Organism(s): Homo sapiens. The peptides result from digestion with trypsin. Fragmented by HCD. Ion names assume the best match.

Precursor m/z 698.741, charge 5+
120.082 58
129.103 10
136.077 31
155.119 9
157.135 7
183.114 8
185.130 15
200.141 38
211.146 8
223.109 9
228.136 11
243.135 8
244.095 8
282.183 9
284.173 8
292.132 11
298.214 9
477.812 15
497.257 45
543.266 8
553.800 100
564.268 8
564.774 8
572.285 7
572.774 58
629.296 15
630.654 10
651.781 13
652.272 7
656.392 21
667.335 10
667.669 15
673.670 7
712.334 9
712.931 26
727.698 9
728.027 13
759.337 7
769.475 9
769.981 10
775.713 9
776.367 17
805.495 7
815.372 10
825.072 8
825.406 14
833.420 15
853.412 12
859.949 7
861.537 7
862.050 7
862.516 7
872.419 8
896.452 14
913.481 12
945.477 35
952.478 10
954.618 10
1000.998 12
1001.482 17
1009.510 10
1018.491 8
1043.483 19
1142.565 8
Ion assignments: 120.082 = imm F, 129.103 = y1-H2O, 136.077 = imm Y, 200.141 = a2, 228.136 = b2, 284.173 = y2, 292.132 = int(FGS), 629.296 = b6, 630.654 = y16^3, 727.698 = y18^3, 728.027 = y18^3 iso1, 759.337 = b7-NH3, 775.713 = y20^3, 776.367 = b7, 859.949 = y14^2, 872.419 = b8-NH3, 913.481 = y16-CH4SO^2, 945.477 = y16^2, 1000.998 = y17-NH3^2, 1001.482 = b9-NH3, 1009.510 = y17^2, 1018.491 = b9
Top candidate: NISANEFLEFGSYQGNM[Oxidation]FGTKFETVHQIHK, 90%
PTMs: oxidation on M17 | Explained intensity: 37% | Cleavages seen: 10 of 29 | From protein: 55 kDa erythrocyte membrane protein (MPP1, Q00013) | Organism: Homo sapiens | Residues whose order the peaks leave open: N1-I2, S3-E6, L8-E9, G11-S12, G15-N16, M17-I28, H29-K30